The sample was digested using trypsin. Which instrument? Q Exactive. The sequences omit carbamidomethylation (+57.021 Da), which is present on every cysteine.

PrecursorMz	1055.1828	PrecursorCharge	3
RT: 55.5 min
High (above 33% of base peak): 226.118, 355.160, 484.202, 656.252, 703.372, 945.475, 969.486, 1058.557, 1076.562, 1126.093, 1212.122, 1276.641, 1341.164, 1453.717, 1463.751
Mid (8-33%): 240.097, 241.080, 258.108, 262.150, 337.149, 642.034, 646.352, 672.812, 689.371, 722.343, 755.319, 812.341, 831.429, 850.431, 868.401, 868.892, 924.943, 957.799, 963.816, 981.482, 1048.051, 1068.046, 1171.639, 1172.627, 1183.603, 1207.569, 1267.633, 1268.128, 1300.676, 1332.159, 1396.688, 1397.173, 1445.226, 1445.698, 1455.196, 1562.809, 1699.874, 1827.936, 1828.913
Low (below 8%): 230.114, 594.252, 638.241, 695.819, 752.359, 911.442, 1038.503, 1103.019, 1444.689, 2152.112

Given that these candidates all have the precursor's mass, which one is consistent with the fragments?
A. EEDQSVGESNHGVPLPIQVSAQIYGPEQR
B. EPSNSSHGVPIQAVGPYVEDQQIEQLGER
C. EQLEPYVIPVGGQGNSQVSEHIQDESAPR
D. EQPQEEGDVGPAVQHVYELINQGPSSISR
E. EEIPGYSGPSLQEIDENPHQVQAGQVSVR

D; EQPQEEGDVGPAVQHVYELINQGPSSISR.

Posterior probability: 0.99
Annotated peaks: 226.118 -> int QP, 230.114 -> a2, 240.097 -> b2-H2O, 241.080 -> b2-NH3, 258.108 -> b2, 262.150 -> y2, 337.149 -> b3-H2O, 355.160 -> b3, 484.202 -> int PQEE, 594.252 -> b5-H2O, 646.352 -> y6, 656.252 -> int PQEEGD, 703.372 -> y7, 831.429 -> y8, 850.431 -> y15²⁺, 945.475 -> y9, 1048.051 -> y19²⁺, 1058.557 -> y10, 1068.046 -> y20-NH3²⁺, 1076.562 -> y20²⁺, 1126.093 -> y21²⁺, 1171.639 -> y11, 1183.603 -> y22²⁺, 1212.122 -> y23²⁺, 1267.633 -> y24-H2O²⁺, 1268.128 -> y24-NH3²⁺, 1276.641 -> y24²⁺, 1300.676 -> y12, 1332.159 -> y25-H2O²⁺, 1341.164 -> y25²⁺, 1396.688 -> y26-NH3²⁺, 1453.717 -> y27²⁺, 1463.751 -> y13, 1562.809 -> y14, 1699.874 -> y15, 1827.936 -> y16, 2152.112 -> y20